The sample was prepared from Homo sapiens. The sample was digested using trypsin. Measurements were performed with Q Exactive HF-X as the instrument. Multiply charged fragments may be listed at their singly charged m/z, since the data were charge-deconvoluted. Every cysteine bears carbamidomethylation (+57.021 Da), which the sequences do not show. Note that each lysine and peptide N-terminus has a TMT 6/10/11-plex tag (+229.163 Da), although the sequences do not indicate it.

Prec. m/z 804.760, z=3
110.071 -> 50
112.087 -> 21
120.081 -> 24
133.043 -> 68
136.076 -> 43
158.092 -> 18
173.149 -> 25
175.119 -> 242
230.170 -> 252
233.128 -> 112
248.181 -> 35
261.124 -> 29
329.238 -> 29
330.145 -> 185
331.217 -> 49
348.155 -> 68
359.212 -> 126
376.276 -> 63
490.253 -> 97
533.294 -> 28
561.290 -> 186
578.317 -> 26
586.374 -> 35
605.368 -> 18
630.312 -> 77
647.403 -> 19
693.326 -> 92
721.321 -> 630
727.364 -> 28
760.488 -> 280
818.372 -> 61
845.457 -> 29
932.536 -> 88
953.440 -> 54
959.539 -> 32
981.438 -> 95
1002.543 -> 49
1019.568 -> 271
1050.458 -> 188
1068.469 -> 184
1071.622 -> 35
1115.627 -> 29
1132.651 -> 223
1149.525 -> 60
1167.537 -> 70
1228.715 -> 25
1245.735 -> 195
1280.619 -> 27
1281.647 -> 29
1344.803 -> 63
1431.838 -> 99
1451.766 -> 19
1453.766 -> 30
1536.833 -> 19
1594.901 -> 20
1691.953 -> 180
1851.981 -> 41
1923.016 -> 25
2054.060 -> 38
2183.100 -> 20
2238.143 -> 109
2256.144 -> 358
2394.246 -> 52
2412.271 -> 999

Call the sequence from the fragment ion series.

The precursor at m/z 804.760, charge 3+, has a neutral mass of 2411.258 Da.

The y series goes from the C-terminus, and its starting value is water plus a proton (19.018):
y1 175.119: +156.101 = R
y3 647.403: +472.284 = perhaps D + K(+229.16) (order unknown)
y4 760.488: +113.085 = L/I
y6 932.536: +172.048 = perhaps D + G (order unknown)
y7 1019.568: +87.032 = S
y8 1132.651: +113.083 = L/I
y9 1245.735: +113.084 = L/I
y10 1344.803: +99.068 = V
y11 1431.838: +87.035 = S
y12 1594.901: +163.063 = Y
y13 1691.953: +97.052 = P
y14 1851.981: +160.028 = C(+57.02)
y15 1923.016: +71.035 = A
y16 2054.060: +131.044 = M
Between the last y ion and the whole peptide (MH+): 358.21 = E with the terminal +229.16

Take a proton (1.007) as the start and read the b series from the N-terminus:
b1 359.212: +358.205 = E with the terminal +229.16
b2 490.253: +131.041 = M
b3 561.290: +71.037 = A
b4 721.321: +160.031 = C(+57.02)
b5 818.372: +97.051 = P
b6 981.438: +163.066 = Y
b7 1068.469: +87.031 = S
b8 1167.537: +99.068 = V
b9 1280.619: +113.082 = L/I
b ion 2238.143: +957.524 = a gap (residues unknown)
From the end of the b ladder to the whole peptide (MH+, less water): 156.11 = R

Reading, N- to C-terminus: EMACPYSVLLS[gap 172.048]L[gap 472.284]R (unresolved stretches are given as masses). I and L are not distinguished.

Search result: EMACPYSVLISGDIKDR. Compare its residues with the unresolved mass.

172.048 Da is GD, whose residues add up to 172.048.
472.284 Da is K(+229.16)D, whose residues add up to 472.285.
Total: 2411.259 Da calculated, 2411.258 Da from the precursor.

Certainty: 99%
Marked peaks:
ion	m/z
precursor	2412.27
b4	721.32
y4	760.49
y7	1019.57
intact tag	230.17
y1	175.12
y8	1132.65
y9	1245.74
b7-H2O	1050.46
b3	561.29
internal PYS-H2O	330.15
b7	1068.47
y13	1691.95
b1	359.21
internal PY-CO	233.13
b16	2238.14
y11	1431.84
b2	490.25
b6	981.44
a4	693.33
y6	932.54
b8	1167.54
imm(C(cam))	133.04
internal PYS	348.16
y10	1344.80
b5	818.37
b8-H2O	1149.53
a6	953.44
y7-NH3	1002.54
a1	331.22
imm(Y)	136.08
y14	1851.98
y16	2054.06
internal DIK	586.37
internal PY	261.12
y8-NH3	1115.63
a3	533.29
b9	1280.62
y15	1923.02
y9-NH3	1228.72
imm(R-NH3)	112.09
y12	1594.90
y3	647.40
y1-NH3	158.09